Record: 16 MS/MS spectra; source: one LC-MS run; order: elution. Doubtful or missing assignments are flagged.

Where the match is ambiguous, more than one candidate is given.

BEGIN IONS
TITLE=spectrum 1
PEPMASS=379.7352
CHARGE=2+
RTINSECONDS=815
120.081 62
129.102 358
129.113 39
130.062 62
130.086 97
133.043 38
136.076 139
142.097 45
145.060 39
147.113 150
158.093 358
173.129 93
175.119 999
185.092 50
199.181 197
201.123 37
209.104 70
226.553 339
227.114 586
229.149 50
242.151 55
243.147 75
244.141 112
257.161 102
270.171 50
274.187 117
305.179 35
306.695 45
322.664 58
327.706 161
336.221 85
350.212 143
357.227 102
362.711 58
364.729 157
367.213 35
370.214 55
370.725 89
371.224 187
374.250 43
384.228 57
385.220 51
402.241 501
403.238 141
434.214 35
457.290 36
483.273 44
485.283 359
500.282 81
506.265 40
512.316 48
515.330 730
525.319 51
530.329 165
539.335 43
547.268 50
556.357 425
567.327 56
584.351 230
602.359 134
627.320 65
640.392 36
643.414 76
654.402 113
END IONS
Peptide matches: no reliable match
Neutral mass: 757.456 Da

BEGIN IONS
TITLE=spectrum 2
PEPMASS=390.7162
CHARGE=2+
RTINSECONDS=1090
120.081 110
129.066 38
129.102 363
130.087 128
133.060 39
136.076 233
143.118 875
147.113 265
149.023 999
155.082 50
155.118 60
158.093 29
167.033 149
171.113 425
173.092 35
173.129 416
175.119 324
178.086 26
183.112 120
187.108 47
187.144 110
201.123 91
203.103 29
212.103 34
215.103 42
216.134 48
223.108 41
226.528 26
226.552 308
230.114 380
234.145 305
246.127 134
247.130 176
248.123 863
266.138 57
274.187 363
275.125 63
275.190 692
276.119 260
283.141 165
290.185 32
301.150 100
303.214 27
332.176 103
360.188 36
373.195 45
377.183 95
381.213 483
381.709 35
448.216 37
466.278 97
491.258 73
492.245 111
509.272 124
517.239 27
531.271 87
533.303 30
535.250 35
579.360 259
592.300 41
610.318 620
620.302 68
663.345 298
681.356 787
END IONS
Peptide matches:
- VATQFSK (secure, 98%)
Monoisotopic mass: 779.4178 Da
Precursor mass error: +0.1 ppm
Bond coverage: 6 of 6
Protein: 8-amino-7-ketopelargonate synthase (CBS1_05690, A0ABX5QS44)
Protein positions: 335-341
Protein's organism: Fervidobacterium changbaicum
Neutral mass: 779.418 Da
Annotated peaks:
120.081: immonium F
129.102: y1-H2O
130.087: y1-NH3
143.118: a2
147.113: y1
171.113: b2
216.134: y2-H2O
234.145: y2
283.141: ATQ-H2O internal
301.150: ATQ internal
332.176: y6-H2O²⁺
377.183: TQF internal
381.213: y3
381.709: p-H2O²⁺
448.216: ATQF internal
491.258: y4-H2O
492.245: y4-NH3
509.272: y4
610.318: y5
663.345: y6-H2O
681.356: y6

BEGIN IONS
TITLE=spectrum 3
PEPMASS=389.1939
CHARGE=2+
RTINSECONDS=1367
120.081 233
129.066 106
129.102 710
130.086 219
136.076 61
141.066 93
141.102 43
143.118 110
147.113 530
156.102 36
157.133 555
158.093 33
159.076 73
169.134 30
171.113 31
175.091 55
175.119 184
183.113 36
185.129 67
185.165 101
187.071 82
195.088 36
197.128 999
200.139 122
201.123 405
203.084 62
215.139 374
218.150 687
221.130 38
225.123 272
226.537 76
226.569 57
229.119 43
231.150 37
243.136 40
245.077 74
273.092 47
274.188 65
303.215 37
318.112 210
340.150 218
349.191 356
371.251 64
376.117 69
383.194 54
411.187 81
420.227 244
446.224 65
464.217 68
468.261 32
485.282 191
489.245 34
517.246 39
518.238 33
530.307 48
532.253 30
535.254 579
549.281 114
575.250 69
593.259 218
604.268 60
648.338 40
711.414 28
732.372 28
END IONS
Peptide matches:
- ELDAMAK (secure, 98%)
Monoisotopic mass: 776.3738 Da
Precursor mass error: -0.8 ppm
Bond coverage: 6 of 6
Protein: YicC family protein (CBS1_07355, A0ABX5QST6)
Protein positions: 46-52
Protein's organism: Fervidobacterium changbaicum
Neutral mass: 776.373 Da
Annotated peaks:
129.102: y1-H2O
130.086: y1-NH3
147.113: y1
159.076: DA-CO internal
175.091: AM-CO internal
187.071: DA internal
200.139: y2-H2O
201.123: y2-NH3
203.084: AM internal
215.139: a2
218.150: y2
225.123: b2-H2O
229.119: LD internal
243.136: b2
318.112: DAM internal
340.150: b3-H2O
349.191: y3
411.187: b4-H2O
420.227: y4
517.246: y5-H2O
535.254: y5
648.338: y6

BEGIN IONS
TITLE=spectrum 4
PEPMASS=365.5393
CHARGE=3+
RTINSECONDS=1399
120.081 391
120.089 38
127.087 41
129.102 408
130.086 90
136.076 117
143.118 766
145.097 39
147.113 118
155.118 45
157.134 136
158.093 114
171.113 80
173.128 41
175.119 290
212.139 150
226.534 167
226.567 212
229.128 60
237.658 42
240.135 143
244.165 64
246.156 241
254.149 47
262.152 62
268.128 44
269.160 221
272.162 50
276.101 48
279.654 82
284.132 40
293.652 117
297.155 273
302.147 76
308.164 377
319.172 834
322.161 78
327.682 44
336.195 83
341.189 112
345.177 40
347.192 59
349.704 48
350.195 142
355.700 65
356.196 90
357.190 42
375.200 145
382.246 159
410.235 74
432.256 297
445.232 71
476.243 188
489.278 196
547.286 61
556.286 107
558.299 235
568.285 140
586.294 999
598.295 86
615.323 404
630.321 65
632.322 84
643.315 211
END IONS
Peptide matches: no peptide assigned
Neutral mass: 1093.596 Da

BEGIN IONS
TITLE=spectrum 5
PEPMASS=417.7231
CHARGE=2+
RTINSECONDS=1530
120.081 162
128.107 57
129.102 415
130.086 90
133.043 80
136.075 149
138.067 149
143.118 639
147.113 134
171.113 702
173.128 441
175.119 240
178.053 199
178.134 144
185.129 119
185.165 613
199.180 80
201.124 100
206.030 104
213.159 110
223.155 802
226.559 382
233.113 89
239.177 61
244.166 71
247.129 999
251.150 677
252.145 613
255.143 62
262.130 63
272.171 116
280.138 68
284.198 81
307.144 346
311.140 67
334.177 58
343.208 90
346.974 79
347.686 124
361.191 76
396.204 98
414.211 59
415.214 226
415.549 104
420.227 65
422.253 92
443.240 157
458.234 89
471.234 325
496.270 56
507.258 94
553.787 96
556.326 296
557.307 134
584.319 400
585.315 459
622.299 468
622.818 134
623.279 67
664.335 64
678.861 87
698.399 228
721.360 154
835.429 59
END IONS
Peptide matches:
- LVDSIC[+57.0215]K (favoured, 70%)
- IVSDLC[+57.0215]K (outside chance, 15%)
- none of these (outside chance, 15%)
Neutral mass: 833.432 Da
Annotated peaks (best match):
129.102: y1-H2O
130.086: y1-NH3
133.043: immonium C(cam)
147.113: y1
185.165: a2
213.159: b2
307.144: y2
415.214: b4
420.227: y3
507.258: y4
721.360: y6

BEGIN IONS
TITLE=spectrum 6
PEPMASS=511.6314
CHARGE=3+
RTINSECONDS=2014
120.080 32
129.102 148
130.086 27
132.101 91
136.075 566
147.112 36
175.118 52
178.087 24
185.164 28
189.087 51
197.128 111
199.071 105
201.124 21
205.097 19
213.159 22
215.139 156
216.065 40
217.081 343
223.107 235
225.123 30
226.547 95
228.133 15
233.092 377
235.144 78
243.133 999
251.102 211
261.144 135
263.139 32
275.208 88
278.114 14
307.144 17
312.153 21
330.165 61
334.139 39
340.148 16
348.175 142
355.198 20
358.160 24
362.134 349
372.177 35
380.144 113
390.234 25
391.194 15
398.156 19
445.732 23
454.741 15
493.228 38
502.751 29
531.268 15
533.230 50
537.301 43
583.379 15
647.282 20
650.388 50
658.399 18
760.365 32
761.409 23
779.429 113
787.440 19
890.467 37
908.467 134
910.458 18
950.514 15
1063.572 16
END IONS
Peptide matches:
- KEVLLYENQLRK (uncertain, 60%)
- none of these (uncertain, 40%)
Neutral mass: 1531.872 Da
Annotated peaks:
129.102: y1-H2O
130.086: y1-NH3
136.075: immonium Y
147.112: y1
583.379: b5
658.399: y5
787.440: y6
950.514: y7
1063.572: y8

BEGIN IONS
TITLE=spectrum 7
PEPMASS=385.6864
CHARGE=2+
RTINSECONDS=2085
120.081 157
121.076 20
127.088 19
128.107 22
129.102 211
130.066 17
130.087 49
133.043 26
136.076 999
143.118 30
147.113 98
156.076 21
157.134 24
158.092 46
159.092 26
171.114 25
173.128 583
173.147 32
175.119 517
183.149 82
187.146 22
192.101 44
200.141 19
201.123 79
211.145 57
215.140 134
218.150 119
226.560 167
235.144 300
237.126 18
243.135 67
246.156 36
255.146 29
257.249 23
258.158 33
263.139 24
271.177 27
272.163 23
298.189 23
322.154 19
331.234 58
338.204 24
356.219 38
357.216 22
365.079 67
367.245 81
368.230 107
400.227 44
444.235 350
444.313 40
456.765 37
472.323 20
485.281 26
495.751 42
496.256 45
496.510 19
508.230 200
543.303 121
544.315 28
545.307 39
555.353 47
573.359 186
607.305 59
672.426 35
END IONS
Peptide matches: no confident match
Neutral mass: 769.358 Da

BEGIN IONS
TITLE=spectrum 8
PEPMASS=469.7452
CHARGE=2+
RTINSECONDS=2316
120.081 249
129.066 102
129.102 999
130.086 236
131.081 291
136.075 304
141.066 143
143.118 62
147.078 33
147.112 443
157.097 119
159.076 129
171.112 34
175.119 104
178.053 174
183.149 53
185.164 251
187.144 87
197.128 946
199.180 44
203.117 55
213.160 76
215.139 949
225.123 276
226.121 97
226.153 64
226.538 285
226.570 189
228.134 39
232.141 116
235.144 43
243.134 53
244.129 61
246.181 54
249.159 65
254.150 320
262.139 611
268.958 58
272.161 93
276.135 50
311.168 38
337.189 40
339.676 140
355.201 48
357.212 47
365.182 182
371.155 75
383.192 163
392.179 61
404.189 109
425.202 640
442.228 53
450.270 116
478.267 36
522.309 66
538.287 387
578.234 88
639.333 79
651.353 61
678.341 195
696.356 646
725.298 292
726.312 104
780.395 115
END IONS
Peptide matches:
- ELGTLYDK (secure, 98%)
Monoisotopic mass: 937.4757 Da
Precursor mass error: +0.2 ppm
Bond coverage: 6 of 7
Protein: Glycine--tRNA ligase beta subunit (glyS, A0ABX5QR21)
Protein positions: 348-355
Protein's organism: Fervidobacterium changbaicum
Neutral mass: 937.476 Da
Annotated peaks:
129.102: y1-H2O
130.086: y1-NH3
131.081: GT-CO internal
136.075: immonium Y
141.066: GT-H2O internal
143.118: LG-CO internal
147.112: y1
159.076: GT internal
171.112: LG internal
215.139: a2
225.123: b2-H2O
243.134: b2
244.129: y2-H2O
262.139: y2
272.161: a3
311.168: y5-H2O²⁺
339.676: y6-H2O²⁺
383.192: b4-H2O
392.179: LYD internal
425.202: y3
538.287: y4
639.333: y5
678.341: y6-H2O
696.356: y6

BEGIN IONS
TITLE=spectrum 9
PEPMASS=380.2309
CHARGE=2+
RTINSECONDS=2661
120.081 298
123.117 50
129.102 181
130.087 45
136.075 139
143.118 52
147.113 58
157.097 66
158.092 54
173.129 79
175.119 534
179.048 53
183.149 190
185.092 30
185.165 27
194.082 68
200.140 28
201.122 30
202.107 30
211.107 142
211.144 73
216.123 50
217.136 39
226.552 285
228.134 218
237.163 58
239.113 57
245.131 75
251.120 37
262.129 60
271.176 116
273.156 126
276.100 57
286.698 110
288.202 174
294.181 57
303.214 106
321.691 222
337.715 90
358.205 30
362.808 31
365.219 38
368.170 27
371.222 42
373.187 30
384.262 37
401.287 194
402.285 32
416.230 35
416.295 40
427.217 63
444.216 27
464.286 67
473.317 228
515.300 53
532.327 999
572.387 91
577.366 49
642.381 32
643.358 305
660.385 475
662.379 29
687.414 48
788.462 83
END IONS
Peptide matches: no confident match
Neutral mass: 758.447 Da

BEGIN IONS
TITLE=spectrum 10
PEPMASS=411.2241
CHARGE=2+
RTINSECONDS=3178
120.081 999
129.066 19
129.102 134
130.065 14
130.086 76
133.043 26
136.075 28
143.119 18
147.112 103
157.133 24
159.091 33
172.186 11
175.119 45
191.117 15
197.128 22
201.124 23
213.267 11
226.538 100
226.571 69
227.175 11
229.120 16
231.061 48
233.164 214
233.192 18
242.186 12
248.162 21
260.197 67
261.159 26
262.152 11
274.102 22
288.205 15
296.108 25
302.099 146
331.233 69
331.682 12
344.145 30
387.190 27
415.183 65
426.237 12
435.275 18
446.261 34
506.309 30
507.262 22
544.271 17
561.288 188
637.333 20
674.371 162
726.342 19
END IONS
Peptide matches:
- FLDDALK (secure, 98%)
Monoisotopic mass: 820.4331 Da
Precursor mass error: +0.7 ppm
Bond coverage: 6 of 6
Protein: Carbohydrate ABC transporter permease (CBS1_09110, A0AAE5XDI3)
Protein positions: 198-204
Protein's organism: Fervidobacterium changbaicum
Neutral mass: 820.434 Da
Annotated peaks:
120.081: immonium F
129.102: y1-H2O
130.086: y1-NH3
147.112: y1
201.124: LD-CO internal
229.120: LD internal
231.061: DD internal
233.164: a2
242.186: y2-H2O
260.197: y2
261.159: b2
302.099: DDA internal
331.233: y3
344.145: LDD internal
415.183: LDDA internal
446.261: y4
561.288: y5
674.371: y6

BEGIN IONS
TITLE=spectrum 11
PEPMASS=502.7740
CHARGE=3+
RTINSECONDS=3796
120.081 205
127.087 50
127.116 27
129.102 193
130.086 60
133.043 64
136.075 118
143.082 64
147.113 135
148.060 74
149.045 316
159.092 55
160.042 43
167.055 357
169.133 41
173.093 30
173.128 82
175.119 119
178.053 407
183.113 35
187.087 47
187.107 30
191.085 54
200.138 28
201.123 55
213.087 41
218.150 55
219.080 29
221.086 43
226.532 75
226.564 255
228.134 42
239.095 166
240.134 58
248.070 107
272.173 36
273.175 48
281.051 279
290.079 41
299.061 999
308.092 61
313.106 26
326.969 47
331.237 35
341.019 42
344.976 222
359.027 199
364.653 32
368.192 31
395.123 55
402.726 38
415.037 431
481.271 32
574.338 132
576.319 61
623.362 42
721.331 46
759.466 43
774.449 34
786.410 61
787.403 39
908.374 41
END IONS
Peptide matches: no confident match
Neutral mass: 1505.300 Da

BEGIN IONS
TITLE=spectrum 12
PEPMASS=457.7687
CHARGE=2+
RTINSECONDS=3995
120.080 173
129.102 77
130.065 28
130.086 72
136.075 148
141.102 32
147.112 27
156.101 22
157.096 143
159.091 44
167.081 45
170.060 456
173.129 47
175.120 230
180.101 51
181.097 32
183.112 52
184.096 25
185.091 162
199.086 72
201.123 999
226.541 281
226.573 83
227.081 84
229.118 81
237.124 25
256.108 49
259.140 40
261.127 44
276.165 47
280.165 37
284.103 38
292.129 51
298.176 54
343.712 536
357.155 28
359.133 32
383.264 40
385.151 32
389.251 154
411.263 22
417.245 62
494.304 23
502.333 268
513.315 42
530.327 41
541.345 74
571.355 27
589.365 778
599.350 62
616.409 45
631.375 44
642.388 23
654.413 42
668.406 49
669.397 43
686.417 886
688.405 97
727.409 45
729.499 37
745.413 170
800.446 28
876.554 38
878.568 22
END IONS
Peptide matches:
- DLPSLITR (secure, 98%)
Monoisotopic mass: 913.5233 Da
Precursor mass error: -0.5 ppm
Bond coverage: 6 of 7
Protein: Sodium:calcium antiporter (CBS1_09505, A0ABX5QU10)
Protein positions: 124-131
Protein's organism: Fervidobacterium changbaicum
Neutral mass: 913.523 Da
Annotated peaks:
157.096: PS-CO internal
167.081: PS-H2O internal
175.120: y1
185.091: PS internal
201.123: a2
229.118: b2
259.140: y2-NH3
276.165: y2
298.176: a3
343.712: y6²⁺
389.251: y3
502.333: y4
571.355: y5-H2O
589.365: y5
668.406: y6-H2O
669.397: y6-NH3
686.417: y6

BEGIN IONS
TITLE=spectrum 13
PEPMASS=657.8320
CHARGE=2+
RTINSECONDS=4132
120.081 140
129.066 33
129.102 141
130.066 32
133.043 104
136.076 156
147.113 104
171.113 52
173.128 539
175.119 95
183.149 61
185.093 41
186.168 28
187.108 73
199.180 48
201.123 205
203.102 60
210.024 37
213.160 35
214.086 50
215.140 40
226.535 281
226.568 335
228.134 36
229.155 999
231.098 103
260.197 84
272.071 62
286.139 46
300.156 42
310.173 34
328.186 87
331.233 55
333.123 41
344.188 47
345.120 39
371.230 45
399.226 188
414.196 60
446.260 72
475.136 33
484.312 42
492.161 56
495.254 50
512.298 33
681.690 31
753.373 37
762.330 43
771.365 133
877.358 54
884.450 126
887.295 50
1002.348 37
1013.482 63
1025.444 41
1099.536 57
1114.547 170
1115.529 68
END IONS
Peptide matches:
- TVTELFENAYK (secure, 98%)
Monoisotopic mass: 1313.6503 Da
Precursor mass error: -0.7 ppm
Bond coverage: 7 of 10
Protein: Zinc ABC transporter substrate-binding protein (CBS1_03460, A0ABX5QUH4)
Protein positions: 256-266
Protein's organism: Fervidobacterium changbaicum
Neutral mass: 1313.649 Da
Annotated peaks:
120.081: immonium F
129.102: y1-H2O
136.076: immonium Y
147.113: y1
173.128: a2
201.123: b2
310.173: y2
495.254: y4
771.365: y6
884.450: y7
1013.482: y8
1114.547: y9

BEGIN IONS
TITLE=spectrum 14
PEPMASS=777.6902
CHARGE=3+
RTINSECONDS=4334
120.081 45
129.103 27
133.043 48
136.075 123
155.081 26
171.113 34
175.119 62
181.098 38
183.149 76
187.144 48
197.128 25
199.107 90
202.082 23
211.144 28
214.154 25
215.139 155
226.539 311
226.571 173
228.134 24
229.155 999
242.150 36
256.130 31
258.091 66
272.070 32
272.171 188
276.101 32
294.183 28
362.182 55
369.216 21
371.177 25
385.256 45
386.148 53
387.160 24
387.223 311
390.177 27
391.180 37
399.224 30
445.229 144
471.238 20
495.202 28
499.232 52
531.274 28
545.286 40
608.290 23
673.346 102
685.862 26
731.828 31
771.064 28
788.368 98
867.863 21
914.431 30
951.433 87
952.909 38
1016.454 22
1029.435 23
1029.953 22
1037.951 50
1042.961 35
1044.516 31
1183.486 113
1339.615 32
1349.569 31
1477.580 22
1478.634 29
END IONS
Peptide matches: unidentified
Neutral mass: 2330.049 Da

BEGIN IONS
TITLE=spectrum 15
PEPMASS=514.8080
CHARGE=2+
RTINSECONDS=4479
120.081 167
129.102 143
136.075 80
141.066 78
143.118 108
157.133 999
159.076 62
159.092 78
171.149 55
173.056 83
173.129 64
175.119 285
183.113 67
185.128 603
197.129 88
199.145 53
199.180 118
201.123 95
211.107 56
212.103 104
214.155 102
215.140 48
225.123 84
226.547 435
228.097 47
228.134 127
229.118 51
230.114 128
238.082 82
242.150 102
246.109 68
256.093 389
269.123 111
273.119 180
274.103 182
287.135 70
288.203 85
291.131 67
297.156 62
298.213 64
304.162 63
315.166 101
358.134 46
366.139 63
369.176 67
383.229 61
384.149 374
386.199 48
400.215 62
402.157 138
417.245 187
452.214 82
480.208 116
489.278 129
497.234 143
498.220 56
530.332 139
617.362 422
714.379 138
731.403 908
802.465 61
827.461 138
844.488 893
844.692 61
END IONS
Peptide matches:
- ALLNSLLER (secure, 99%)
Monoisotopic mass: 1027.6026 Da
Precursor mass error: -1.1 ppm
Bond coverage: 7 of 8
Protein: Peptidoglycan glycosyltransferase (CBS1_04680, A0ABX5QUU7)
Protein positions: 26-34
Protein's organism: Fervidobacterium changbaicum
Neutral mass: 1027.601 Da
Annotated peaks:
157.133: a2
173.129: SL-CO internal
175.119: y1
183.113: SL-H2O internal
185.128: b2
201.123: SL internal
228.134: LN internal
287.135: y2-NH3
297.156: LNS-H2O internal
298.213: b3
304.162: y2
315.166: LNS internal
400.215: y3-NH3
417.245: y3
530.332: y4
617.362: y5
714.379: y6-NH3
731.403: y6
827.461: y7-NH3
844.488: y7

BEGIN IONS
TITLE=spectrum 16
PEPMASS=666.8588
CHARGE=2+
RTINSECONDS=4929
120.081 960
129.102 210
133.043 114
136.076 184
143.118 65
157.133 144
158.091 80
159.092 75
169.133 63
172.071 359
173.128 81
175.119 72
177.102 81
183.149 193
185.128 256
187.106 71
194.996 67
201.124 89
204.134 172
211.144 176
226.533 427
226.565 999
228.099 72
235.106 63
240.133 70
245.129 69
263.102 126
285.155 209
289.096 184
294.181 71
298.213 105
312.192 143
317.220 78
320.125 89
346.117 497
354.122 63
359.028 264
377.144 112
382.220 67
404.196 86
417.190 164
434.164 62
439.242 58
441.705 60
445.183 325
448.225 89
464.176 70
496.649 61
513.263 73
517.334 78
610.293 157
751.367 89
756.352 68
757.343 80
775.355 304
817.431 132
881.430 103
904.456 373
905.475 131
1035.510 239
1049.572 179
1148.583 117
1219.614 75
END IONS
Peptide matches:
- IAIMSAANIWSR (secure, 98%)
Monoisotopic mass: 1331.7020 Da
Precursor mass error: +0.8 ppm
Bond coverage: 7 of 11
Protein: Uncharacterized protein (CBS1_03620, A0AAE5XB03)
Protein positions: 56-67
Protein's organism: Fervidobacterium changbaicum
Neutral mass: 1331.703 Da
Annotated peaks:
157.133: a2
158.091: y1-NH3
159.092: immonium W
175.119: y1
185.128: b2
245.129: y2-NH3
298.213: b3
448.225: y3
817.431: y7
904.456: y8
1035.510: y9
1148.583: y10
1219.614: y11

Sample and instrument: Species: Fervidobacterium changbaicum. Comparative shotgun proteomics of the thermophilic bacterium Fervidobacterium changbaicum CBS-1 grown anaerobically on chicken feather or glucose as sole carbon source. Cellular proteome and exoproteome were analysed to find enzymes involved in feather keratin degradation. Sample conditions: strain: CBS-1; genome: CP026721. The sample was digested using trypsin. Instrument used: Orbitrap Exploris 480.